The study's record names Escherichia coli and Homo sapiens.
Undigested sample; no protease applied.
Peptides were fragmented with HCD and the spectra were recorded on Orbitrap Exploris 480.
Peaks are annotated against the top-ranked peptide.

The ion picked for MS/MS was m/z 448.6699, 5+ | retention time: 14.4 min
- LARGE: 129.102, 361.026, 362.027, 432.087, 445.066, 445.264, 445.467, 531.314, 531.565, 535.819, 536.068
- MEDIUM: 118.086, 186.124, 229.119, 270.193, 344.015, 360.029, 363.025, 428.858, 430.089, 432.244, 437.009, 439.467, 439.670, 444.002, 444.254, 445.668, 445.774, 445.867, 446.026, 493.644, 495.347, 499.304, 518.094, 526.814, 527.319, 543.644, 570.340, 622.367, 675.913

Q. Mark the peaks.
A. 118.086 [y1 +V]; 432.244 [y4 +GKE]; 531.314 [y5 +V]; 270.193 [b2 +RL]; 495.347 [b4 +PK]; 675.913 [b11^2+]; 493.644 [b12^3+ +K]; 527.319 [b13^3+ +T]; 570.340 [b14^3+ +E]; 622.367 [b16^3+ +VG]; 229.119 [y2-H2O]; 445.066 [precursor-H2O^5+]; 445.264 [precursor-NH3^5+]; 445.467 [precursor-NH3^5+ isotope]; 445.668 [precursor-NH3^5+ 2nd isotope]; 445.867 [precursor-NH3^5+ 3rd isotope]

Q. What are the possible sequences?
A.
1. RLPKKKENEKVKTEVGKEV (high, 99%)